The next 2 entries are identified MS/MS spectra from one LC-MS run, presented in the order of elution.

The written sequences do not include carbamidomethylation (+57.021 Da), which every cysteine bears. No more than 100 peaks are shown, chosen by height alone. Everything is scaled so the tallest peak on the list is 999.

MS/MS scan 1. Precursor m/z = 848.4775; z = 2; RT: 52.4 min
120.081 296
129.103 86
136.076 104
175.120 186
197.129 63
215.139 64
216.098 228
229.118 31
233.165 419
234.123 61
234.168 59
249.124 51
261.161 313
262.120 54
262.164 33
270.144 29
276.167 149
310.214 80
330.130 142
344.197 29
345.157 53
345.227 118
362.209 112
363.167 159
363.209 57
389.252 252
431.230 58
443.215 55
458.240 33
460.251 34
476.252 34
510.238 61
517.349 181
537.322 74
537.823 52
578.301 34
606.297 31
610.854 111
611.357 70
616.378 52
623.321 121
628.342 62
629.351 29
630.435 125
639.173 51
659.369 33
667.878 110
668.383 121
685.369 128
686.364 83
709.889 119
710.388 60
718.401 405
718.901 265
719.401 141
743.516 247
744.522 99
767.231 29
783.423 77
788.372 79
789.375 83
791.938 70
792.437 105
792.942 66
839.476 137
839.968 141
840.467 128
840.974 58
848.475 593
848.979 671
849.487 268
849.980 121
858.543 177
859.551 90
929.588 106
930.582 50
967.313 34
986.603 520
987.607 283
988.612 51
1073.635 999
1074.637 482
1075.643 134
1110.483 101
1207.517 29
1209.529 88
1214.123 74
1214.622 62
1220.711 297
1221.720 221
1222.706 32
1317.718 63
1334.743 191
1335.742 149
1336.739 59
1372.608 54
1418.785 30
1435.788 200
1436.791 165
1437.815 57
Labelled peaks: y1 +R (175.120), y2 +T (276.167), y3 +L (389.252), y4 +K (517.349), y5 +L (630.435), y6 +L (743.516), y7 +D (858.543), y8 +A (929.588), y9 +G (986.603), y10 +S (1073.635), y10++ (537.322), y11 +F (1220.711), y11++ (610.854), y12 +N (1334.743), y12++ (667.878), y13 +T (1435.788), y13++ (718.401), y14++ +F (791.938), b2 +LF (261.161), b3 +T (362.209), b4 +N (476.252), b5 +F (623.321), y12-NH3 (1317.718), y12-NH3++ (659.369), y13-NH3++ (709.889), y14-NH3++ (783.423), b3-H2O (344.197), b4-H2O (458.240), b5-NH3 (606.297), a2 (233.165), precursor-H2O++ (839.476), precursor++ (848.475), int. LT-H2O (197.129), int. LT (215.139), int. TN (216.098), int. DL (229.118), int. NF-CO (234.123), int. FT (249.124), int. NF (262.120), int. FTN-H2O (345.157), int. FTN (363.167), int. FTNF (510.238), Imm-F (120.081), a2 13C (234.168), b2 13C (262.164), b3 13C (363.209), y10++ 13C (537.823), y11++ 13C (611.357), y12++ 13C (668.383), y13-NH3++ 13C (710.388), y13++ 13C (718.901), y13++ 13C2 (719.401), y6 13C (744.522), y14++ 13C (792.437), y14++ 13C2 (792.942), precursor++ 13C (848.979), precursor++ 13C2 (849.487), y7 13C (859.551), y9 13C (987.607), y9 13C2 (988.612), y10 13C (1074.637), y10 13C2 (1075.643), y11 13C (1221.720), y12 13C (1335.742), y12 13C2 (1336.739), y13 13C (1436.791)
Top hit: LFTNFSGADLLKLTR
Confidence: 99%
Mass error: +2.9 ppm; Share of listed intensity explained: 83%; Order not shown by the fragments: none

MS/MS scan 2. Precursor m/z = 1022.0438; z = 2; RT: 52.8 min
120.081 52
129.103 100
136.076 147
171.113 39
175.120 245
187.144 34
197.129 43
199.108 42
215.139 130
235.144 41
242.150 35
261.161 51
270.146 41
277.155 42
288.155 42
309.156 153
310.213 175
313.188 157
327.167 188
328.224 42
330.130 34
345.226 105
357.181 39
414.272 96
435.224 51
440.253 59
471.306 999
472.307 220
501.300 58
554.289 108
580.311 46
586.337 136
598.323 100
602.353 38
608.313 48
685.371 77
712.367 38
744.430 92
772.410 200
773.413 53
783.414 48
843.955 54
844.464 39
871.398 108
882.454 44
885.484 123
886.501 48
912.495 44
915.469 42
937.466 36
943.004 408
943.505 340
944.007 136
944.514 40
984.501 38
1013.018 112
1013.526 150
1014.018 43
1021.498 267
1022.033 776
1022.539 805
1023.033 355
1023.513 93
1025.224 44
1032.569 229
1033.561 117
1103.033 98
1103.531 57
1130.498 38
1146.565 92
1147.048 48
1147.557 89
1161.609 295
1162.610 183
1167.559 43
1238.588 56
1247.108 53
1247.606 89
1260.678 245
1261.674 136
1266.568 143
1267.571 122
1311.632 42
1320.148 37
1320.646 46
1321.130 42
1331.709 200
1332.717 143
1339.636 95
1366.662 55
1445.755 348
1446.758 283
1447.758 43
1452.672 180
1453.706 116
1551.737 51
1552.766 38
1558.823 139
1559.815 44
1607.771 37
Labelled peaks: y1 +R (175.120), y4 +PAK (471.306), y5 +D (586.337), y6 +W (772.410), y7 +L (885.484), y8 +F (1032.569), y9 +E (1161.609), y10 +V (1260.678), y11 +A (1331.709), y12 +N (1445.755), y13 +L (1558.823), y14++ +Q (843.955), y16++ +PT (943.004), b4 (357.181), b6 +QL (598.323), b7 +N (712.367), b8 +A (783.414), b6-H2O (580.311), precursor-H2O++ (1013.018), int. AV (171.113), int. PT (199.108), int. QL (242.150), int. FL (261.161), int. PTQ-H2O (309.156), int. PTQ (327.167), int. PTQL (440.253), Imm-F (120.081), y4 13C (472.307), y6 13C (773.413), y14++ 13C (844.464), y16++ 13C (943.505), y16++ 13C2 (944.007), y16++ 13C3 (944.514), precursor-H2O++ 13C (1013.526), y9 13C (1162.610), y10 13C (1261.674), y11 13C (1332.717), y12 13C (1446.758), y12 13C2 (1447.758), y13 13C (1559.815)
Top hit: ASPTQLNAVEFLWDPAKR
Confidence: 99%
Mass error: +7.1 ppm; Share of listed intensity explained: 51%; Order not shown by the fragments: A1-S2, P3-T4, P15-K17

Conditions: Sample organism: Homo sapiens. Proteins were cut into peptides with trypsin. Fragmentation | HCD.